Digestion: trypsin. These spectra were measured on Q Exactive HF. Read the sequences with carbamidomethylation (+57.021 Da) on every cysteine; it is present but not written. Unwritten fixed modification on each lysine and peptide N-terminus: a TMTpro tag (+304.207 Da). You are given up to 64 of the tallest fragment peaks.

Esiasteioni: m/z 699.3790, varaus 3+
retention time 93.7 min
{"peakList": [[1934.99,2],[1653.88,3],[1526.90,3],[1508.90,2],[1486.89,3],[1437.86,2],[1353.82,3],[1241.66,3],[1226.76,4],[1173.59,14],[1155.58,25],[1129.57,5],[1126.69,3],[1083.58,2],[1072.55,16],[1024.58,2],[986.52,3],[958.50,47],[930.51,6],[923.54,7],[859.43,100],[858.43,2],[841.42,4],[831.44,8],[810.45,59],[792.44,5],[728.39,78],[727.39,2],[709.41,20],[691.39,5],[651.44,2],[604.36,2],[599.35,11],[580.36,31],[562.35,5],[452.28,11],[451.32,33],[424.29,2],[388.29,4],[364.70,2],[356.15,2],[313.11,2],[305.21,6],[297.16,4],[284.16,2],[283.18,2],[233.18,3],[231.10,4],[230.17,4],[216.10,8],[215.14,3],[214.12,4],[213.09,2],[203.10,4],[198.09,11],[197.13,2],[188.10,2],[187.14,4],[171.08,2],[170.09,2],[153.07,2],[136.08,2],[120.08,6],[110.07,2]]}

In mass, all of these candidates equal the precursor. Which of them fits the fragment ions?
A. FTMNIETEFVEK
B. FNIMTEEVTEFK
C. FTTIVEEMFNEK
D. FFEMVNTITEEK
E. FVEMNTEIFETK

The answer is D, FFEMVNTITEEK.

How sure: near certain
Interpreted peaks: 859.43 b4, 728.39 b3, 810.45 y4, 958.50 b5, 451.32 y1, 580.36 y2, 1155.58 b7-H2O, 709.41 y3, 1072.55 b6, 1173.59 b7, 599.35 b2, 452.28 b1, 198.09 NT-H2O internal, 831.44 a4, 216.10 NT internal, 923.54 y5, 305.21 tag ion, 120.08 imm(F), 930.51 a5, 792.44 y4-H2O, 691.39 y3-H2O, 562.35 y2-H2O, 187.14 TI-CO internal, 231.10 TE internal, 203.10 TE-CO internal, 841.42 b4-H2O, 214.12 VN internal, 215.14 TI internal, 188.10 NT-CO internal, 1024.58 y6, 197.13 TI-H2O internal, 424.29 a1, 213.09 TE-H2O internal